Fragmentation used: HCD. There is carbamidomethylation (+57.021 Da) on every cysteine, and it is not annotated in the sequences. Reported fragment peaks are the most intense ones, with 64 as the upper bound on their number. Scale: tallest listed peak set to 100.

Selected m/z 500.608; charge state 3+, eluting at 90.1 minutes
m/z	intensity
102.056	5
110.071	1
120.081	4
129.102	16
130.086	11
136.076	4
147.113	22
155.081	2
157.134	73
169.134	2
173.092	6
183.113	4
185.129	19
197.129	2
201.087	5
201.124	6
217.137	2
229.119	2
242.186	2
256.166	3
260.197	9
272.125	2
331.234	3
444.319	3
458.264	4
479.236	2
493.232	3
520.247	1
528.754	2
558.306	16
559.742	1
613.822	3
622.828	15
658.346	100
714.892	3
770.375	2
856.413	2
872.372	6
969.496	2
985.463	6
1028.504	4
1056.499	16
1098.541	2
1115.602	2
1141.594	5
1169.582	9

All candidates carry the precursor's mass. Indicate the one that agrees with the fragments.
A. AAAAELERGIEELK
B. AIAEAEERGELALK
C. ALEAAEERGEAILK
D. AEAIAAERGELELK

Candidate B, AIAEAEERGELALK. Per candidate, the matched b and y ions number 3 for A, 15 for B, 11 for C and 7 for D.

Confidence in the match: 0.99
Peak identities: 147.113 y1+, 260.197 y2+, 331.234 y3+, 444.319 y4+, 458.264 y8++, 1115.602 y10+, 558.306 y10++, 622.828 y11++, 658.346 y12++, 714.892 y13++, 185.129 b2+, 256.166 b3+, 1056.499 b10+, 528.754 b10++, 1169.582 b11+, 129.102 y1-H2O+, 130.086 y1-NH3+, 242.186 y2-H2O+, 613.822 y11-H2O++, 157.134 a2+, 1028.504 a10+, 173.092 internal AE-CO, 201.087 internal AE, 272.125 internal AEA, 102.056 imm E